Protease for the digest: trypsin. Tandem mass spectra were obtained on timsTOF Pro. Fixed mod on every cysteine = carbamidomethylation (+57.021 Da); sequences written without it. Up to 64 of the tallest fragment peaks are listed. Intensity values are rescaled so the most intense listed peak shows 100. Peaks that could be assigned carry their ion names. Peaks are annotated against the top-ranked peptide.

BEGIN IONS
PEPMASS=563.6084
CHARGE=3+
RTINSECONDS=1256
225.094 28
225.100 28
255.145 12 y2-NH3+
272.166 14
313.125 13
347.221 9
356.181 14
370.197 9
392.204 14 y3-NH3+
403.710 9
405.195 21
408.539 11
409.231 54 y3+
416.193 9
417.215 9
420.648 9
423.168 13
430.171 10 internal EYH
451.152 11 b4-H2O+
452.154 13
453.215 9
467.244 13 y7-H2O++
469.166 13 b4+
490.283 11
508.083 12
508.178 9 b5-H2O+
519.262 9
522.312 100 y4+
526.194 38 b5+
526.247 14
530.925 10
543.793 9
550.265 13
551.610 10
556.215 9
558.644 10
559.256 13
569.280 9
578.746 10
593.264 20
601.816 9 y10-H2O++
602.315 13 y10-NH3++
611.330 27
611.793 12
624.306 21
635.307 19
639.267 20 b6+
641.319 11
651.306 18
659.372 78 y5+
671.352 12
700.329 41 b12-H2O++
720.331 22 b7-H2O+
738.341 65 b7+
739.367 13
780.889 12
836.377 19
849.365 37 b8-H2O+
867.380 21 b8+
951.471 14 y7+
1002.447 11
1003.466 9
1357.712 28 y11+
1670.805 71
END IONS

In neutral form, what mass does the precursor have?
1687.803 Da [(m/z − 1.00728) × 3].

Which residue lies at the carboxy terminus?
Arginine (R)

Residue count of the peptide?
14 residues.

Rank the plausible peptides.
  ESDHGIVEYHIHPR (confidence 99%)

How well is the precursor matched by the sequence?
The calculated m/z is 563.6095, so the error is -1.9 ppm.

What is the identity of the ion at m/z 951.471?
m/z: 951.471 | Ion: y7+ | Description: the last 7 residues (EYHIHPR), charge 1+